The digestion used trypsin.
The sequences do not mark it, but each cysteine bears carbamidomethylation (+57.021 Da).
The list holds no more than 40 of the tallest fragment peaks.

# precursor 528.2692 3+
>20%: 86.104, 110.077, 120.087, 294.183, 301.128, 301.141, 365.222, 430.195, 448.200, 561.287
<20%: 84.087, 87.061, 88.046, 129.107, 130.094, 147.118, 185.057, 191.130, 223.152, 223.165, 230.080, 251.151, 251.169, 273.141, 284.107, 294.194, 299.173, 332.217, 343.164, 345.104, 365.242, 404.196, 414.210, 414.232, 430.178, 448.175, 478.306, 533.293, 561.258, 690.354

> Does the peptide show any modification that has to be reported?
Modifications to report: none.

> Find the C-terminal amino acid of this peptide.
It is lysine (K).

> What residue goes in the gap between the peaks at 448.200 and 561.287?
Observed 113.087, residue mass 113.084, matched to leucine or isoleucine (L/I).

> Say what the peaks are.
- y2, 294.183
- internal NLA, 299.173
- internal DNL, 343.164
- internal DDN, 345.104
- y3, 365.222
- internal YHL, 414.210
- b3-18, 430.195
- b3, 448.200
- y4, 478.306
- a4, 533.293
- b4, 561.287
- y6-17, 690.354

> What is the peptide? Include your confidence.
FYHLVTDDNLAFK (confidence 0.99)

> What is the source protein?
Restriction endonuclease (B0X41_02130, A0AB36KDR6, Helicobacter pylori), residues 184 to 196; number of other genes with the same peptide: 1.

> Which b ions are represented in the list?
b3 and b4.